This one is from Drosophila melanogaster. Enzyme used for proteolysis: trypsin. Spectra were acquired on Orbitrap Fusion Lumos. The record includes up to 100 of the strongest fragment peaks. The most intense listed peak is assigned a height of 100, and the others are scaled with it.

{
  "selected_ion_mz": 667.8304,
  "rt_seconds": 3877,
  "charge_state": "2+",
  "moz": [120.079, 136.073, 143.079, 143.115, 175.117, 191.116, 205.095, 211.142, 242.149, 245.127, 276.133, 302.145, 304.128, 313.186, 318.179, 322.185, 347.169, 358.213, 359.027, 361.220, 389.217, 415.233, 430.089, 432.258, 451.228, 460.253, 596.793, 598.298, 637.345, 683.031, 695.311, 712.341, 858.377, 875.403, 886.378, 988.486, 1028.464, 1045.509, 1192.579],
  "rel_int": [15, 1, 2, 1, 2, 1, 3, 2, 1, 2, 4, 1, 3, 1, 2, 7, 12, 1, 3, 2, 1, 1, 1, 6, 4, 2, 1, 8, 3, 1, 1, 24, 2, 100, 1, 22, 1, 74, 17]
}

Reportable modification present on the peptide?
No.

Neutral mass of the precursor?
Neutral mass: 1333.646 Da; formula: (m/z − 1.00728) × 2.

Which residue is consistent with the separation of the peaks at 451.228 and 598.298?
The distance between the peaks is 147.070, which fits the residue mass of phenylalanine (F), 147.068.

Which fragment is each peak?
[(175.117, "y1 +R"), (322.185, "y2 +F"), (451.228, "y3 +E"), (598.298, "y4 +F"), (712.341, "y5 +N"), (875.403, "y6 +Y"), (988.486, "y7 +I"), (1045.509, "y8 +G"), (1192.579, "y9 +F"), (596.793, "y9++"), (143.079, "b2 +AA"), (347.169, "b4 +FG"), (460.253, "b5 +I"), (695.311, "y5-NH3"), (858.377, "y6-NH3"), (1028.464, "y8-NH3"), (432.258, "a5"), (205.095, "int. FG"), (276.133, "int. AFG"), (318.179, "int. FGI"), (389.217, "int. AFGI"), (120.079, "Imm-F"), (136.073, "Imm-Y")]

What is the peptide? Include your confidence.
#1 AAFGIYNFEFR, probability 99%

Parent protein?
AT01075p (CG13923, Q9W081), residues 42 to 52; the same sequence is also encoded elsewhere (other genes: 1).

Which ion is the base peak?
The peak at m/z 875.403 is the ion y6, which here means the last 6 residues (YNFEFR), charge 1+.

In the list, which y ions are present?
y1, y2, y3, y4, y5, y6, y7, y8 and y9.